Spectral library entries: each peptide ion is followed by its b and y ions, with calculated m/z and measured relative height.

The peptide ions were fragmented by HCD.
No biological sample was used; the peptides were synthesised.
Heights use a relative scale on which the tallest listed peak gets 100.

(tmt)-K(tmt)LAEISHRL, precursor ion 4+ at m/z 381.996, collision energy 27
	(450.800, 100) [b4 2+]
	(386.278, 39) [b3 2+]
	(512.294, 35) [y4]
	(425.262, 18) [y3]
	(507.342, 12) [b5 2+]
	(350.760, 11) [b2 2+]
	(256.651, 8) [y4 2+]
	(213.135, 5) [y3 2+]
	(288.203, 4) [y2]
	(294.218, 3) [b1 2+]
	(313.193, 3) [y5 2+]
	(550.858, 3) [b6 2+]
	(625.378, 3) [y5]

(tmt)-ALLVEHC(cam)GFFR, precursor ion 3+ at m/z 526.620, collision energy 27
	(526.277, 100) [y4]
	(412.187, 64) [y6 2+]
	(686.308, 58) [y5]
	(446.776, 49) [b6 2+]
	(755.486, 49) [b5]
	(527.375, 38) [b3]
	(626.444, 29) [b4]
	(823.367, 18) [y6]
	(476.708, 10) [y7 2+]
	(414.291, 9) [b2]
	(628.837, 9) [b9 2+]
	(175.119, 8) [y1]
	(952.409, 8) [y7]
	(555.302, 6) [b8 2+]
	(702.371, 6) [b10 2+]
	(469.256, 3) [y3]
	(322.187, 2) [y2]
	(343.658, 2) [y5 2+]
	(301.207, 1) [b1]
	(639.327, 1) [y10 2+]
	(892.545, 1) [b6]
	(1051.478, 1) [y8]

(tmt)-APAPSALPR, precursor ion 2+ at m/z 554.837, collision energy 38
	(301.207, 100) [b1]
	(808.468, 93) [y8]
	(724.419, 35) [b6]
	(272.172, 21) [y2]
	(837.503, 20) [b7]
	(469.297, 19) [b3]
	(640.378, 15) [y6]
	(175.119, 14) [y1]
	(653.382, 9) [b5]
	(320.692, 7) [y6 2+]
	(711.415, 5) [y7]
	(398.260, 4) [b2]
	(385.256, 3) [y3]
	(456.293, 3) [y4]
	(543.325, 3) [y5]
	(404.737, 2) [y8 2+]

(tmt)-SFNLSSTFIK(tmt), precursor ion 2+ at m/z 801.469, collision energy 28
	(376.276, 100) [y1]
	(691.398, 41) [b4]
	(911.540, 38) [y6]
	(489.360, 34) [y2]
	(317.202, 33) [b1]
	(578.314, 33) [b3]
	(778.430, 29) [b5]
	(464.271, 24) [b2]
	(824.508, 24) [y5]
	(636.428, 19) [y3]
	(1226.662, 19) [b9]
	(737.476, 17) [y4]
	(1113.578, 14) [b8]
	(865.462, 12) [b6]
	(1024.624, 12) [y7]
	(1138.667, 12) [y8]

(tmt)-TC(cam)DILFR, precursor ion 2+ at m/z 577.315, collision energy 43
	(606.275, 100) [b3]
	(175.119, 47) [y1]
	(548.355, 42) [y4]
	(719.360, 30) [b4]
	(832.444, 13) [b5]
	(331.218, 8) [b1]
	(322.187, 7) [y2]
	(435.271, 6) [y3]
	(491.249, 6) [b2]
	(823.413, 6) [y6]
	(663.382, 4) [y5]

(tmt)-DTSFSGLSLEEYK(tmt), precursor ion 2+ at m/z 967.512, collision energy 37
	(345.197, 100) [b1]
	(539.339, 99) [y2]
	(376.276, 95) [y1]
	(824.399, 71) [b6]
	(533.277, 68) [b3]
	(668.382, 60) [y3]
	(680.345, 50) [b4]
	(937.483, 50) [b7]
	(997.540, 49) [y6]
	(446.245, 45) [b2]
	(1024.515, 44) [b8]
	(767.377, 42) [b5]
	(797.424, 40) [y4]
	(910.508, 32) [y5]
	(1266.641, 26) [b10]
	(1254.678, 23) [y9]
	(1395.684, 22) [b11]
	(1167.646, 21) [y8]
	(1137.599, 14) [b9]
	(1110.624, 12) [y7]
	(1401.746, 9) [y10]
	(1488.778, 9) [y11]
	(1589.826, 9) [y12]
	(1558.747, 6) [b12]

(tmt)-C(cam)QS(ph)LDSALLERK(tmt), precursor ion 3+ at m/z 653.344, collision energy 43
	(376.276, 100) [y1]
	(523.332, 99) [y7 2+]
	(390.201, 39) [b1]
	(266.692, 24) [y2 2+]
	(518.259, 19) [b2]
	(637.388, 19) [y9 2+]
	(479.816, 14) [y6 2+]
	(532.377, 10) [y2]
	(444.297, 9) [y5 2+]
	(580.845, 9) [y8 2+]
	(387.755, 7) [y4 2+]
	(1045.657, 7) [y7]
	(1160.684, 7) [y8]
	(661.419, 6) [y3]
	(774.503, 5) [y4]
	(331.213, 4) [y3 2+]

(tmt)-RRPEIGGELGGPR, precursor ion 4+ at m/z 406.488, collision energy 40
	(386.215, 100) [y4]
	(175.119, 25) [y1]
	(498.301, 25) [b7 2+]
	(384.738, 20) [b4 2+]
	(562.822, 20) [b8 2+]
	(256.827, 17) [b4 3+]
	(272.172, 16) [y2]
	(329.193, 16) [y3]
	(469.790, 16) [b6 2+]
	(499.299, 15) [y5]
	(136.589, 8) [y2 2+]
	(313.529, 4) [b6 3+]
	(165.100, 3) [y3 2+]
	(332.536, 3) [b7 3+]
	(271.690, 2) [b2 2+]
	(320.216, 2) [b3 2+]
	(375.551, 2) [b8 3+]
	(441.280, 2) [b5 2+]
	(542.372, 2) [b2]

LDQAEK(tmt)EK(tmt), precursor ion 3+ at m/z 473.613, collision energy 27
	(531.832, 100) [y5 2+]
	(496.313, 67) [y4 2+]
	(595.861, 56) [y6 2+]
	(653.374, 56) [y7 2+]
	(431.792, 43) [y3 2+]
	(505.318, 23) [y2]
	(229.118, 18) [b2]
	(376.276, 17) [y1]
	(357.177, 15) [b3]
	(428.214, 5) [b4]
	(457.761, 4) [b6 2+]
	(522.282, 2) [b7 2+]
	(557.257, 2) [b5]

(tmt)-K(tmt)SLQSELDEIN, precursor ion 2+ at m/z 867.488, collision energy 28
	(744.919, 100) [b9 2+]
	(680.398, 53) [b8 2+]
	(801.461, 45) [b10 2+]
	(566.342, 14) [b6 2+]
	(622.884, 13) [b7 2+]
	(246.145, 4) [y2]
	(133.061, 3) [y1]
	(501.821, 3) [b5 2+]
	(587.428, 3) [b1]
	(915.603, 3) [b4]
	(1131.677, 2) [b6]
	(1244.761, 2) [b7]
	(1359.788, 2) [b8]
	(1488.831, 2) [b9]
	(674.460, 1) [b2]